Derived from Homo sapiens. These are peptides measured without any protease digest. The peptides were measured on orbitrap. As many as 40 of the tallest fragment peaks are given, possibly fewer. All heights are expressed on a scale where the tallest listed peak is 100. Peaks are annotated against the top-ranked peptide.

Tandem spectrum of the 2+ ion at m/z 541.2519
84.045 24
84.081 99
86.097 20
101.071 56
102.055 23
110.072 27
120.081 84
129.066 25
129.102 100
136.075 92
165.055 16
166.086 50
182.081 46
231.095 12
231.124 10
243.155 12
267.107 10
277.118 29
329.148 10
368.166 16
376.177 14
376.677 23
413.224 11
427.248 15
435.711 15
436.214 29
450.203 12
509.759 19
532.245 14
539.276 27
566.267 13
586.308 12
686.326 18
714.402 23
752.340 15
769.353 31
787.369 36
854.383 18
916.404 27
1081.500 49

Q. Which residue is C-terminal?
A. Phenylalanine, symbol F.

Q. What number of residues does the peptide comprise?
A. Its length is 9 residues.

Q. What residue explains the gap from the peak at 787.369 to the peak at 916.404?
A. Gap of 129.035 observed, consistent with residue mass 129.043 for glutamate (E).

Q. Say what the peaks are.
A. immonium E-H2O = 84.045, immonium K-NH3 = 84.081, a(2) = 101.071, immonium E = 102.055, immonium H = 110.072, immonium F = 120.081, b(2) = 129.066, immonium Y = 136.075, y(1) = 166.086, ET internal = 231.095, HE internal = 267.107, y(2)-H2O = 277.118, b(8)-NH3++ = 450.203, parent-H2O++ = 532.245, b(5)-H2O = 539.276, b(6) = 686.326, b(7)-H2O = 769.353, b(7) = 787.369, b(8) = 916.404, parent = 1081.500

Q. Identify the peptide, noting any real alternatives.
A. GAYKHETEF (confidence 0.99)